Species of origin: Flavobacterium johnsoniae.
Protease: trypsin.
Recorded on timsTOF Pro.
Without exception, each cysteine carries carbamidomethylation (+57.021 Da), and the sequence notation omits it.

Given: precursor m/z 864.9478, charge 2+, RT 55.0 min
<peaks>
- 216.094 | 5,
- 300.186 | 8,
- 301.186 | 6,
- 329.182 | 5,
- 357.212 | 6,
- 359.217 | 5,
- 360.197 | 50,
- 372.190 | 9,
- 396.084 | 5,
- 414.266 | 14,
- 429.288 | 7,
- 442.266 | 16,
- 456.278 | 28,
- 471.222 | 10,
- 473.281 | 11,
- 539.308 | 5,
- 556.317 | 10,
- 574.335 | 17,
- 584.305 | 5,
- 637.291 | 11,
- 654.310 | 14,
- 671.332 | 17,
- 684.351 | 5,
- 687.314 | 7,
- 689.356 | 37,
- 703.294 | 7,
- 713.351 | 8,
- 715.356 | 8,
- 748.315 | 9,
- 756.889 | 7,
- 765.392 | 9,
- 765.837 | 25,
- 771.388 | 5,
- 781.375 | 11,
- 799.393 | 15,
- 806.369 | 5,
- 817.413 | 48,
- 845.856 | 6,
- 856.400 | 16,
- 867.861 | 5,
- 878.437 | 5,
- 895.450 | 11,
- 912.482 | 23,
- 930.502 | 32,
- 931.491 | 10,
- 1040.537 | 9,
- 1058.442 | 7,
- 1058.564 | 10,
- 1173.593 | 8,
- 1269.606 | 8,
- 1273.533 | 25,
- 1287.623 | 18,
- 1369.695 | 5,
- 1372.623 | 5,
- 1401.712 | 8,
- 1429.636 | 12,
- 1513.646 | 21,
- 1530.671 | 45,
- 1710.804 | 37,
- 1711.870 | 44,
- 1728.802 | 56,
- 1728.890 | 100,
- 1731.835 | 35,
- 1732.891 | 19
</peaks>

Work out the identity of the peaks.
ion	m/z
y3+ +NAR	360.197
y4+ +I	473.281
y5+ +T	574.335
y6+ +D	689.356
y7+ +Q	817.413
y8+ +I	930.502
y9+ +Q	1058.564
y10+ +D	1173.593
y11+ +N	1287.623
b3+ +LSQ	329.182
b4+ +L	442.266
b5+ +N	556.317
b6+ +D	671.332
b7+ +Q	799.393
b8+ +I	912.482
b9+ +Q	1040.537
b12+ +DTI	1369.695
y11-H2O+	1269.606
b6-NH3+	654.310
b7-H2O+	781.375
b8-NH3+	895.450
a3+	301.186
precursor+	1728.890
int. QLND	471.222

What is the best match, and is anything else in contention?
LSQLNDQIQDTINAR - 99%
Likely interfering peptide: VVTGVNTDDNGDFTFK/2 at m/z 864.91, with b4+ 357.212, y9+ 1058.442, y11+ 1273.533, y14+ 1530.671